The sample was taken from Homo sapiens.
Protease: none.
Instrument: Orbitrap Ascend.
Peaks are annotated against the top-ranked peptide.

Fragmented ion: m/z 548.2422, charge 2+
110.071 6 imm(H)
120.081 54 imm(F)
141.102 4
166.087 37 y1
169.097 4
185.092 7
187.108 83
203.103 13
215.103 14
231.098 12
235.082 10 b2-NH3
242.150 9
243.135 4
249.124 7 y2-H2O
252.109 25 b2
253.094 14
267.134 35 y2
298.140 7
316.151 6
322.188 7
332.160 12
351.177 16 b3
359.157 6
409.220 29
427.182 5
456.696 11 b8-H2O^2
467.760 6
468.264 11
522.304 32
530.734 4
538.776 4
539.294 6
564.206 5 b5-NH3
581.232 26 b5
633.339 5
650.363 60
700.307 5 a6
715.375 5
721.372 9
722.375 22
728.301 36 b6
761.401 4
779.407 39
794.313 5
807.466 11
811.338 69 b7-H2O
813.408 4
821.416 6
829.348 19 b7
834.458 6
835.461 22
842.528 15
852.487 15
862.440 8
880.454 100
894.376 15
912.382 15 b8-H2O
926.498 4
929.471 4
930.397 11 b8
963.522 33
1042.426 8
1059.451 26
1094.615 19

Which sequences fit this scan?
NHVDDFTTF (99%)
Probable co-eluting peptide: DVTEQISRF, charge 2, m/z 547.78; its peaks: b2 = 215.103 | b3 = 316.151 | y2 = 322.188 | y3 = 409.220 | y4 = 522.304 | y5 = 650.363 | y6 = 779.407 | y7 = 880.454 | b8 = 929.471